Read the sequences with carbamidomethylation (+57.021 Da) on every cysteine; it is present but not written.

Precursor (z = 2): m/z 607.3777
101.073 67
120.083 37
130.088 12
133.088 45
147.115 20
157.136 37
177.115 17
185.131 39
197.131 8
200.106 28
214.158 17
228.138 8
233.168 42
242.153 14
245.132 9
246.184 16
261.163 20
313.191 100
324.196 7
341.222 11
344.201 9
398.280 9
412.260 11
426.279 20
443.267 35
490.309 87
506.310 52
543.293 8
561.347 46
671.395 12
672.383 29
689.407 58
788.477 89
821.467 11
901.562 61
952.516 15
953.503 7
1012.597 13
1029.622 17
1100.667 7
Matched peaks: y1+ = 147.115, y2+ = 246.184, y4+ = 490.309, y5+ = 561.347, y6+ = 689.407, y7+ = 788.477, y8+ = 901.562, y9+ = 1029.622, y10+ = 1100.667, b2+ = 185.131, b3+ = 313.191, b4+ = 426.279, y1-NH3+ = 130.088, y6-NH3+ = 672.383, y9-NH3+ = 1012.597, a2+ = 157.136, a4+ = 398.280, int AQ = 200.106, int QL-CO = 214.158, int VQ = 228.138, int QL = 242.153, int PF = 245.132, int QLV = 341.222, int PFV = 344.201, int AQLV = 412.260, immonium Q = 101.073, immonium F = 120.083
Plausible peptides:
  LAQLVQAPFVK, 99%
Modifications: none
Calculated mass: 1212.7230 Da
Mass error: +14.7 ppm
Intensity explained: 76%
Backbone bonds with an ion: 9 of 10
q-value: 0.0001
Taxon: Carnobacterium maltaromaticum
Neutral mass: 1212.741 Da
Residues the ladder does not order: P8-F9

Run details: Conditions of this sample: material: bacterial cells; medium: meat simulation medium; time: exponential growth phase. Digestion of the proteins employed trypsin. For these measurements the instrument was Q Exactive HF-X and fragmentation was done by HCD.